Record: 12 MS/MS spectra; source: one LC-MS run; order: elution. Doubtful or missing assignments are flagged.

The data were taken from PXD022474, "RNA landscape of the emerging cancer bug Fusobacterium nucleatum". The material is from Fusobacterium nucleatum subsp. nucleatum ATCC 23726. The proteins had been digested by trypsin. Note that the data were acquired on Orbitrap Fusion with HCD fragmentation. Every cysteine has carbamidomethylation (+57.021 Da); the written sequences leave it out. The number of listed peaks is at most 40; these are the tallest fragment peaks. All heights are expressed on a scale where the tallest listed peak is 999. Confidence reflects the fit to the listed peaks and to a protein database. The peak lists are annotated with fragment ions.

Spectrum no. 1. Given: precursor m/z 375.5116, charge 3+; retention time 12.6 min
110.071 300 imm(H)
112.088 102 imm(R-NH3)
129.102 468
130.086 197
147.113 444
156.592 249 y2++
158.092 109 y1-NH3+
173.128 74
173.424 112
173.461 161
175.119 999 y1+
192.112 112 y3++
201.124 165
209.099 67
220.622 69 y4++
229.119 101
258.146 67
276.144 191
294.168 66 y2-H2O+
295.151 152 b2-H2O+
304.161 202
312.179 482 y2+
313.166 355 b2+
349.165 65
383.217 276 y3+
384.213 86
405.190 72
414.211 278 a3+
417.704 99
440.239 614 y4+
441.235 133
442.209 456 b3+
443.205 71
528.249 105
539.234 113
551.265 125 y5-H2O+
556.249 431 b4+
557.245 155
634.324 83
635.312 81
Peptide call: (+42.01)-RNENEGAHR (85%)
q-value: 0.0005; Taxon: Fusobacterium nucleatum; Residues the ladder does not order: R1-N2

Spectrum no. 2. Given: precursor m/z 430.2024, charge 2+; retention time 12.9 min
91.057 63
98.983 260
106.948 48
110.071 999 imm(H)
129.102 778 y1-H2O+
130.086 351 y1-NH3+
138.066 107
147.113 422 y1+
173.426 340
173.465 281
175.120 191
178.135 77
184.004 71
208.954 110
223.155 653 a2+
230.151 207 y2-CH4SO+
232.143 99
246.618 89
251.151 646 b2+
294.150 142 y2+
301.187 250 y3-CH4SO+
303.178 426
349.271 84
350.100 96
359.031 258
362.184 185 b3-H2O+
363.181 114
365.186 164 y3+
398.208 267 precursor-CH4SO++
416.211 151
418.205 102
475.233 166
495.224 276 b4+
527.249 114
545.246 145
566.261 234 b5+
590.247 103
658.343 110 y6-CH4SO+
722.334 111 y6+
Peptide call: HLEN(+0.98)AM(+15.99)K (99%)
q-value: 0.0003; Taxon: Fusobacterium nucleatum; Residues the ladder does not order: E3-N4

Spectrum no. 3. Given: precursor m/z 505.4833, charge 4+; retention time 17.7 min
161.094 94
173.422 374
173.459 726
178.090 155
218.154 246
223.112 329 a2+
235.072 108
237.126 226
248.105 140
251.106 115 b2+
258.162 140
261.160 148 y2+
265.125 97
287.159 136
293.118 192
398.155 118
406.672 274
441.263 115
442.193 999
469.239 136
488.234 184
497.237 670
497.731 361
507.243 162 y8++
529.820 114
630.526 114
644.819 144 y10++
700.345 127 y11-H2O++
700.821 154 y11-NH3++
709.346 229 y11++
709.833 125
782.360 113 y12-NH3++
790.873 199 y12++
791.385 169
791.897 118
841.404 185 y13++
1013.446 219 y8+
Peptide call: YSSTYEFKHN(+0.98)EENKNK (45%); or YSSTYEFKHNEEN(+0.98)KNK (35%)
These differ only in where the modification sits.

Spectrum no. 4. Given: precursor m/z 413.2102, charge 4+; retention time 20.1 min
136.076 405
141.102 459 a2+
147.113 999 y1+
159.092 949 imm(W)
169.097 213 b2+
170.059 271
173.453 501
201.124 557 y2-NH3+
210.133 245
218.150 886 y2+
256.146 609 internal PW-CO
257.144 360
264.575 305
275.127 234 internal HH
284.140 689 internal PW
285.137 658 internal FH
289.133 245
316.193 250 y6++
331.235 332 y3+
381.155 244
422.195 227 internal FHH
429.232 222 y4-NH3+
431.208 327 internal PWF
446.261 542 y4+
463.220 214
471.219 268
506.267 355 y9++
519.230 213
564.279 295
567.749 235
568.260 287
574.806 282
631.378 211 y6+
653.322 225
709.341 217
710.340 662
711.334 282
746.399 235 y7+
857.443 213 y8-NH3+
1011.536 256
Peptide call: APWFHHQN(+0.98)GKDIAK (99%)
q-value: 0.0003; Taxon: Fusobacterium nucleatum; Residues the ladder does not order: A1-P2, W3-H5, H6-Q7, G9-K10

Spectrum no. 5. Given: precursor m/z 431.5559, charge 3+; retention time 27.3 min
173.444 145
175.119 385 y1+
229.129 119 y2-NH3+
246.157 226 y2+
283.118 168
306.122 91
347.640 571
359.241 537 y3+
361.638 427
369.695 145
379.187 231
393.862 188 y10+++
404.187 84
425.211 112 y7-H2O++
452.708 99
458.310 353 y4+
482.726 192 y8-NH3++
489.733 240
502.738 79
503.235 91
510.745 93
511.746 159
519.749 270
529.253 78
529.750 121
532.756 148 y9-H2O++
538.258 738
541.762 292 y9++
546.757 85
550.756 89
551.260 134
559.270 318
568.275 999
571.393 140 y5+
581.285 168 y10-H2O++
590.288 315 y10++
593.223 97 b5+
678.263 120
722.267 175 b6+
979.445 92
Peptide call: IPTNEELVIAR and a calcium ion in place of two protons (+37.947 Da), position not fixed by the fragments (90%)
Taxon: Fusobacterium nucleatum

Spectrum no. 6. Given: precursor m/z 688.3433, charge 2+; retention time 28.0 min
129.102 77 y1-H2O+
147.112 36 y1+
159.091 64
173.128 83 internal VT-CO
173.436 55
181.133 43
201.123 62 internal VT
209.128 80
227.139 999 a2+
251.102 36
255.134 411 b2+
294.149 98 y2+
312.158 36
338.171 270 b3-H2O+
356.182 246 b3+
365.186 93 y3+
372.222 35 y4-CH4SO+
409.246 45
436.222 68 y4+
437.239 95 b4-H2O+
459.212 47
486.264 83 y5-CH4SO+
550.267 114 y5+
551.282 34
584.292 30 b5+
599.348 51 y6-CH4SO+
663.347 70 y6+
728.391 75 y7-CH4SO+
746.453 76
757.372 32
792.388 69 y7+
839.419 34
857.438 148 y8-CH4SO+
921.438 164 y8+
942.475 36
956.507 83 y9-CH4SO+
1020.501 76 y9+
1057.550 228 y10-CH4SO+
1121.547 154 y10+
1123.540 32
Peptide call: (+26.02)-EVTVEEINAAM(+15.99)K (85%)
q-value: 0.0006; Taxon: Fusobacterium nucleatum; Residues the ladder does not order: E1-V2

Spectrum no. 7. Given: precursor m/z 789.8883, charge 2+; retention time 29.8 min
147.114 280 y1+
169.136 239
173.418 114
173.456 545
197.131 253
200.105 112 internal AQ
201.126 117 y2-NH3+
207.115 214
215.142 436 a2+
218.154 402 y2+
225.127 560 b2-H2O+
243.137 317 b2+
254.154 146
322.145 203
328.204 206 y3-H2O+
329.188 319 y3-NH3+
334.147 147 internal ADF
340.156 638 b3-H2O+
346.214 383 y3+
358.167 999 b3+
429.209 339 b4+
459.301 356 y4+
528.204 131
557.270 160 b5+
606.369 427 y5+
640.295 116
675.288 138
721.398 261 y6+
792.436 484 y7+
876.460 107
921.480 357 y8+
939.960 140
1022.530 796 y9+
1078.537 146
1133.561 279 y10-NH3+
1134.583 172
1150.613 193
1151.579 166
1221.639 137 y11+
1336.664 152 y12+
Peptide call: (+42.01)-LSDAQTEADFLQAK (90%)
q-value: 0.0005; Taxon: Fusobacterium nucleatum; Residues the ladder does not order: L1-S2

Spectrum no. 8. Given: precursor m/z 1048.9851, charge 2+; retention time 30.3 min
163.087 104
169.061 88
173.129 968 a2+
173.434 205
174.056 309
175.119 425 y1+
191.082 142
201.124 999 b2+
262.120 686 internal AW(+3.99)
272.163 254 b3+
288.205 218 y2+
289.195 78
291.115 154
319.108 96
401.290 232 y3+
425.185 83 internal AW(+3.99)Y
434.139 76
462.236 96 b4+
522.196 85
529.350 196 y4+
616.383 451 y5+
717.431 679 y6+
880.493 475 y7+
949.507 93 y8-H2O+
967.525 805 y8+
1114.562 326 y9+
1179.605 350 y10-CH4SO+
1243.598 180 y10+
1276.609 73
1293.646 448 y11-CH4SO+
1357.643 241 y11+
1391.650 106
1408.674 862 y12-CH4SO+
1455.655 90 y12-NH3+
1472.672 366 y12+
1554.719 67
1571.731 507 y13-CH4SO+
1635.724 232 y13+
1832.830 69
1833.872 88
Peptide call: TVAW(+3.99)YDNEM(+15.99)SYTSQLIR (90%)
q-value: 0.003; Taxon: Fusobacterium nucleatum; Residues the ladder does not order: T1-V2

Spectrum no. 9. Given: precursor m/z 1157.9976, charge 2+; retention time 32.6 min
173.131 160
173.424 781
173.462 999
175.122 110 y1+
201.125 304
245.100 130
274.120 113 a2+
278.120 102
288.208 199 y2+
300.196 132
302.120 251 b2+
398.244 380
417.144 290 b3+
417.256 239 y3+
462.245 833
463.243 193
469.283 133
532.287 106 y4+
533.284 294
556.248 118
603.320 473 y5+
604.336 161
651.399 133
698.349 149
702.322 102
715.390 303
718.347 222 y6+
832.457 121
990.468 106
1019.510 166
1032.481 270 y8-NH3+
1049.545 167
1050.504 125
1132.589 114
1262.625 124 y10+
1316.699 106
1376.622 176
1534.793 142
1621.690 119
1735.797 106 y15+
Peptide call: DWDYNSGTNNVW(+31.99)LDADELR (85%)
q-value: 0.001; Taxon: Fusobacterium nucleatum; Residues the ladder does not order: D1-W2, N5-N9, N10-L13

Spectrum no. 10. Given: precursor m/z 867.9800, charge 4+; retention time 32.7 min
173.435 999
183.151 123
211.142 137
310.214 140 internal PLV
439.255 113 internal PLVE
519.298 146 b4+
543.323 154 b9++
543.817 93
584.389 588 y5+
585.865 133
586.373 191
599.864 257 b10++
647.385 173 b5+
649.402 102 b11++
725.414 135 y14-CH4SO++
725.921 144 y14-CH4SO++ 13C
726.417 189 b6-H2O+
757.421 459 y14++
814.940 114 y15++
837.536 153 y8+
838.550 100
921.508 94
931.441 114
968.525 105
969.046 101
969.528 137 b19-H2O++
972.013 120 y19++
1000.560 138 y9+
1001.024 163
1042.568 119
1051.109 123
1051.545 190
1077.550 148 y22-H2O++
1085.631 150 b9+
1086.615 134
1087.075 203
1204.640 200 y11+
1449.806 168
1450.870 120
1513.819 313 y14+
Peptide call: KYNLKPLVEIVATGTGGVDPLVM(+15.99)GM(+31.99)GPVPAIRK (40%)

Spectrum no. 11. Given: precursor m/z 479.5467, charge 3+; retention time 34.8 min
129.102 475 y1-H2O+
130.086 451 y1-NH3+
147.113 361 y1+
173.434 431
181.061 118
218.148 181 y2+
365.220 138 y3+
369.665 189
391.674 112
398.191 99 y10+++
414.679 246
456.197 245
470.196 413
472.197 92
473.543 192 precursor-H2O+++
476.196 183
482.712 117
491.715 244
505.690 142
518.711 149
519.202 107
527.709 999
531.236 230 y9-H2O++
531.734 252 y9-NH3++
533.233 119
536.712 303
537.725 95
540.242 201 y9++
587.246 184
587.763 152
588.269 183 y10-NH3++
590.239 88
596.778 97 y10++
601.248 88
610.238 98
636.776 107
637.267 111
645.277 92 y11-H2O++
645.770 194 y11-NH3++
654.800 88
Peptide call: EDLALTFEDFAK + a calcium ion in place of two protons (+37.947 Da) (site open) (40%)

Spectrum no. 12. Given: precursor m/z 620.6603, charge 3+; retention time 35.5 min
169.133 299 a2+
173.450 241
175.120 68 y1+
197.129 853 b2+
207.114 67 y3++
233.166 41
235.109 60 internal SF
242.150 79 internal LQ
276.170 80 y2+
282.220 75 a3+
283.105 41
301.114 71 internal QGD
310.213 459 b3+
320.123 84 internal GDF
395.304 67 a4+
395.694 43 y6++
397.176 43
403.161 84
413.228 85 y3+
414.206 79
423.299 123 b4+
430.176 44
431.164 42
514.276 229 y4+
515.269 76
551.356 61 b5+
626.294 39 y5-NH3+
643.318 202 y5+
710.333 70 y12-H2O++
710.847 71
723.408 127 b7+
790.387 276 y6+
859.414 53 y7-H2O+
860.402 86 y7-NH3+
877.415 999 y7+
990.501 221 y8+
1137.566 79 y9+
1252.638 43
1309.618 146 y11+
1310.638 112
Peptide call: (+26.02)-LGILQGDFISFETHTR (90%)
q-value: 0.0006; Taxon: Fusobacterium nucleatum; Residues the ladder does not order: L1-G2, G6-D7